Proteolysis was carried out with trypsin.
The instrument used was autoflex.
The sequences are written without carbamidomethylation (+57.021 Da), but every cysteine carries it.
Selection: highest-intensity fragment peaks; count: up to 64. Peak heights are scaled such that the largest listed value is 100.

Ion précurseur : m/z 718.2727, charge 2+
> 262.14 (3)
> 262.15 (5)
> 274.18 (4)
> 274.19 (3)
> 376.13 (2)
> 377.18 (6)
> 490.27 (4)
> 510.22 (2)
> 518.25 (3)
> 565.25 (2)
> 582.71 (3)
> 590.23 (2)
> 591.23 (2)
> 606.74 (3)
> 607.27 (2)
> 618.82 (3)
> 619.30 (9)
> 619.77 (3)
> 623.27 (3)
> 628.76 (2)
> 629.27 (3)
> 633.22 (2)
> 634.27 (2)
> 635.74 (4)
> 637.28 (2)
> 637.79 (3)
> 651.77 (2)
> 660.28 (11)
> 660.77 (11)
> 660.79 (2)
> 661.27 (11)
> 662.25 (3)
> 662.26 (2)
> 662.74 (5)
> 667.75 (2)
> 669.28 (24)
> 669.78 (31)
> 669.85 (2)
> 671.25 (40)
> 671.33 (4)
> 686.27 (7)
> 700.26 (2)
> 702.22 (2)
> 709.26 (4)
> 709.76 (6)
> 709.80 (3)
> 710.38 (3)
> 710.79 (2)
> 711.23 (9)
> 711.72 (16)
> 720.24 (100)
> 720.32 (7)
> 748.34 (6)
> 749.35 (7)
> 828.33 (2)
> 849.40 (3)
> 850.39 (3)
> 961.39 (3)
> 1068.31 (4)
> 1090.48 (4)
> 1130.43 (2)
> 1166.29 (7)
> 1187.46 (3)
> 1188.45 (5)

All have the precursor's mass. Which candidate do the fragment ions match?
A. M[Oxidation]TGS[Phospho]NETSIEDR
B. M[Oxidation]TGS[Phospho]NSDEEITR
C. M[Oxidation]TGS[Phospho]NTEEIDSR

Option C, M[Oxidation]TGS[Phospho]NTEEIDSR. Match counts for b and y ions: 4 for A, 3 for B and 8 for C.

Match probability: 0.95
Annotation:
mz,ion
262.15,y2
377.18,y3
490.27,y4
619.30,y5
748.34,y6
849.40,y7
1130.43,y9
1187.46,y10
635.74,y11-H2O 2+
590.23,b6-H3PO4
961.39,b9-H3PO4
669.28,precursor-H3PO4 2+
709.26,precursor-H2O 2+
709.76,precursor-NH3 2+
669.78,precursor-H3PO4 2+ isotope